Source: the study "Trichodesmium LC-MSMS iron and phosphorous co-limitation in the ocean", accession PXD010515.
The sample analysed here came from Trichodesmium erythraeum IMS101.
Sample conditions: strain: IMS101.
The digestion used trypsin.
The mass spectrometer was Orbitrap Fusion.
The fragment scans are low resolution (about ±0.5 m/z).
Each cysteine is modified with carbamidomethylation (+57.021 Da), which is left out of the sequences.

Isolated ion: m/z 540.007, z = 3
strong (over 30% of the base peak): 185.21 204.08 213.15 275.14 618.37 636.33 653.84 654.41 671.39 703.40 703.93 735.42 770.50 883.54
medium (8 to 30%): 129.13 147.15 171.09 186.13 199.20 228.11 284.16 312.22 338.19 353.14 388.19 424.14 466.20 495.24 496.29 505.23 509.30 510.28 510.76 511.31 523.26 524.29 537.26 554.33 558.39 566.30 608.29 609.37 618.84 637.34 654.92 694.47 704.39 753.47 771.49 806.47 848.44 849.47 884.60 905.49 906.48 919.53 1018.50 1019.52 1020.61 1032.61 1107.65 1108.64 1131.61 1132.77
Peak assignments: 147.15 (y1 +K); 204.08 (y2 +G); 275.14 (y3 +A); 388.19 (y4 +L); 558.39 (y6 +GL); 671.39 (y7 +L); 770.50 (y8 +V); 883.54 (y9 +I); 510.76 (y10 2+ +H); 1107.65 (y11 +S); 554.33 (y11 2+); 618.37 (y13 2+ +GA); 653.84 (y14 2+ +A); 703.93 (y15 2+ +V); 213.15 (b2 +IV); 312.22 (b3 +V); 735.42 (b8); 848.44 (b9 +I); 185.21 (a2); 284.16 (a3); 771.49 (y8 isotope); 884.60 (y9 isotope); 1108.64 (y11 isotope)
Candidate: IVVAGASHIVLGLLAGK [99%]
PTMs: none
Calculated mass: 1616.9978 Da
Share of listed intensity explained: 53%
Cleavages seen: 13 of 16
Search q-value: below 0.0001
Species: Trichodesmium erythraeum
Neutral mass: 1616.999 Da